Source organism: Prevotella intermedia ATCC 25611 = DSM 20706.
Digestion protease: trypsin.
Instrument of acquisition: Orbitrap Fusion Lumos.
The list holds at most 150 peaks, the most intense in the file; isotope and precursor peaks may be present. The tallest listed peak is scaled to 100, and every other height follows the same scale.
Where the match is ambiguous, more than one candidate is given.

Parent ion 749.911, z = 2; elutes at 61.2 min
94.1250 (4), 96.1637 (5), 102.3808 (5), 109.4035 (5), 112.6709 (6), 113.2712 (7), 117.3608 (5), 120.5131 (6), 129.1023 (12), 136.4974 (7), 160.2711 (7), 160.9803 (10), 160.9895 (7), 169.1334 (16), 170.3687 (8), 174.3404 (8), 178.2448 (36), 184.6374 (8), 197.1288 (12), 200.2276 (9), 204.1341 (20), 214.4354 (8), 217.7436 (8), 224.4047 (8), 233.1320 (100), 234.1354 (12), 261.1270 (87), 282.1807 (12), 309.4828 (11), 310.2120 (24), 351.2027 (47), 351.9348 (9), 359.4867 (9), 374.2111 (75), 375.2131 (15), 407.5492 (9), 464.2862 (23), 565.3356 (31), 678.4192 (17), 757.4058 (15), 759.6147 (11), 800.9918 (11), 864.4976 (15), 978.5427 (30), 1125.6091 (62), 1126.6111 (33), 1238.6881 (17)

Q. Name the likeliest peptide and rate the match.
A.
1. M(+15.99)LIFNWLTIFGK [0.99]

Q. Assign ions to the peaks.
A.
129.10	y1-H2O
197.13	b2-CH4SO
204.13	y2
233.13	a2
234.14	a2 M+1
261.13	b2
310.21	b3-CH4SO
351.20	y3
374.21	b3
375.21	b3 M+1
464.29	y4
565.34	y5
678.42	y6
757.41	b6-CH4SO
864.50	y7
978.54	y8
1125.61	y9
1126.61	y9 M+1
1238.69	y10